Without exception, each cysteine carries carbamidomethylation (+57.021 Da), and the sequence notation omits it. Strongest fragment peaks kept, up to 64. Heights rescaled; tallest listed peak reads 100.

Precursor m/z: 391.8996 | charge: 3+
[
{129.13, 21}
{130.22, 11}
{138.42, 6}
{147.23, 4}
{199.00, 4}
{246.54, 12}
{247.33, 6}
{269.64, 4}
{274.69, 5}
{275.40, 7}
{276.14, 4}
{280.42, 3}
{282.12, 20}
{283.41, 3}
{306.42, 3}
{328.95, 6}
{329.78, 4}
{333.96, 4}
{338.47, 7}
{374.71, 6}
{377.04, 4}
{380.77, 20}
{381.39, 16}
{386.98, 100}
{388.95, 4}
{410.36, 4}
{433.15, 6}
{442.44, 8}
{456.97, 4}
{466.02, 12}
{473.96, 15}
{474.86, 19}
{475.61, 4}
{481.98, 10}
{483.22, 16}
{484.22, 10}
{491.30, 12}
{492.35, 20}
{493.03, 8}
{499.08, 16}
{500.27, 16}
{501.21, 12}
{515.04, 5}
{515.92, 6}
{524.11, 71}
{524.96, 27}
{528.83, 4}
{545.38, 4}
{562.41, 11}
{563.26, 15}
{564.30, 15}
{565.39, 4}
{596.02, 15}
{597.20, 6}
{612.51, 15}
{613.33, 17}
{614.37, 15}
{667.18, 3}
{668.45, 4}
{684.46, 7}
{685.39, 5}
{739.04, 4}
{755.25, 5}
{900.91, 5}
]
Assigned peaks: {"129.13": "y1-H2O", "147.23": "y1", "246.54": "y4++", "275.40": "y2", "282.12": "y5++", "338.47": "y6++", "410.36": "b4-H2O", "473.96": "y9++", "491.30": "y4", "562.41": "y5", "612.51": "b6"}
Possible sequences:
1. KVEAALASEKK (near certain, 98%)
Chemical formula: C51H92N14O17; Error: +0.4 ppm; Explained intensity: 17%; Backbone bonds with an ion: 6 of 10; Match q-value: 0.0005; Source protein: Small ribosomal subunit protein uS19 (rpsS, A0A2T5IP91); Species: Trichococcus patagoniensis

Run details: The sample material stems from Trichococcus patagoniensis. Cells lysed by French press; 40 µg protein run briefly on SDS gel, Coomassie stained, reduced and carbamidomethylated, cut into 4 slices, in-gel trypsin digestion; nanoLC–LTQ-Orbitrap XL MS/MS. Sample details: strain: DSM 18806T; material: cells; treatment: growth at 30 °C; extract: French press lysate, in-gel tryptic digest; fraction: gel slice d. For digestion, trypsin was used. For these spectra the fragmentation method was CID. Fragment masses are of low resolution, good to about 0.5 m/z.